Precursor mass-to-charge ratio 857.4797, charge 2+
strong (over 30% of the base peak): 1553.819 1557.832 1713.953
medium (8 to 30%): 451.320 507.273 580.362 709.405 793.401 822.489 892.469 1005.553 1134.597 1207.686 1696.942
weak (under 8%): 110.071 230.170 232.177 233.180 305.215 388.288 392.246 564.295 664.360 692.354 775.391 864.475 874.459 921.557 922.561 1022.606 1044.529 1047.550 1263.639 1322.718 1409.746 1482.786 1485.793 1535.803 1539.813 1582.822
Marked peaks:
451.320: y1 +K(+304.21)
580.362: y2 +E
709.405: y3 +E
822.489: y4 +I
921.557: y5 +V
1022.606: y6 +T
1207.686: y8 +GQ
1322.718: y9 +N(+0.98)
392.246: b1 +(+304.21)-S
507.273: b2 +N(+0.98)
564.295: b3 +G
692.354: b4 +Q
793.401: b5 +T
892.469: b6 +V
1005.553: b7 +I
1134.597: b8 +E
1263.639: b9 +E
775.391: b5-H2O
874.459: b6-H2O
664.360: a4
864.475: a6
1713.953: parent
305.215: intact tag
922.561: y5 M+1
ID: (+304.21)-SN(+0.98)GQTVIEEK(+304.21)
Reliability: firm, 99%
Monoisotopic mass: 1712.9442 Da
Protein match: Rho guanine nucleotide exchange factor 7 (Arhgef7, O55043)
Organism: Rattus norvegicus
Residues whose order the peaks leave open: none

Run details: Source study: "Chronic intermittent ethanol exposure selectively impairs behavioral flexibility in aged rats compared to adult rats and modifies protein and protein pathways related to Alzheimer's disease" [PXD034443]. Species of origin: Rattus norvegicus. Recorded for this sample: material: hippocampus; time: aged (70 weeks old at start); tmt mix: ethanol gavage and water gavage rats; fraction: 14. Proteins were proteolysed with trypsin. Mass spectrometer used: Q Exactive HF.